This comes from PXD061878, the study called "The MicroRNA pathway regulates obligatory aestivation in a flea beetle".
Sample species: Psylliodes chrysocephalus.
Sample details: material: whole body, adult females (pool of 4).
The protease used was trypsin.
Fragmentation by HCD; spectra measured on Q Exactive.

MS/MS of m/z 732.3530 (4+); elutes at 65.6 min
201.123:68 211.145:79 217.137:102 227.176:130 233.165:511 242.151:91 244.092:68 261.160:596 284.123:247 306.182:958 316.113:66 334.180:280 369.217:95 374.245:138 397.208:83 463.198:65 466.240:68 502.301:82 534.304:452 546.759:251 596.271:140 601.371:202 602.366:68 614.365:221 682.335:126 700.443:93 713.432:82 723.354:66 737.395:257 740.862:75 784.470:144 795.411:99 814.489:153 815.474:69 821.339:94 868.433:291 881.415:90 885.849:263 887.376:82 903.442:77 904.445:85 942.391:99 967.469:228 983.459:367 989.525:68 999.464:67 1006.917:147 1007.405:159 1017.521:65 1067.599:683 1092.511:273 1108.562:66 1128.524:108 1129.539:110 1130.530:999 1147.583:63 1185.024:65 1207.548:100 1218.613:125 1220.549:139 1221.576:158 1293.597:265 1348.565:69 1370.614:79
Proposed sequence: LFILADEVYQHNIYDPNSEFHSFK, probability 90%
Modified residues: none; Formula: C137H192N32O40; Matched intensity: 19%; Bonds covered: 8 of 23; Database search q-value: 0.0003; Organism: Psylliodes chrysocephalus
Labelled peaks:
201.123 68 none
211.145 79 none
217.137 102 none
227.176 130 none
233.165 511 a2
242.151 91 none
244.092 68 none
261.160 596 b2
284.123 247 none
306.182 958 none
316.113 66 none
334.180 280 none
369.217 95 none
374.245 138 b3
397.208 83 none
463.198 65 none
466.240 68 none
502.301 82 none
534.304 452 none
546.759 251 y9++
596.271 140 none
601.371 202 none
602.366 68 none
614.365 221 none
682.335 126 none
700.443 93 none
713.432 82 none
723.354 66 none
737.395 257 none
740.862 75 none
784.470 144 none
795.411 99 none
814.489 153 none
815.474 69 none
821.339 94 none
868.433 291 none
881.415 90 y7
885.849 263 none
887.376 82 none
903.442 77 none
904.445 85 none
942.391 99 none
967.469 228 none
983.459 367 none
989.525 68 none
999.464 67 none
1006.917 147 none
1007.405 159 none
1017.521 65 none
1067.599 683 none
1092.511 273 y9
1108.562 66 none
1128.524 108 none
1129.539 110 none
1130.530 999 none
1147.583 63 none
1185.024 65 y19++
1207.548 100 y10
1218.613 125 none
1220.549 139 y20++
1221.576 158 none
1293.597 265 none
1348.565 69 none
1370.614 79 y11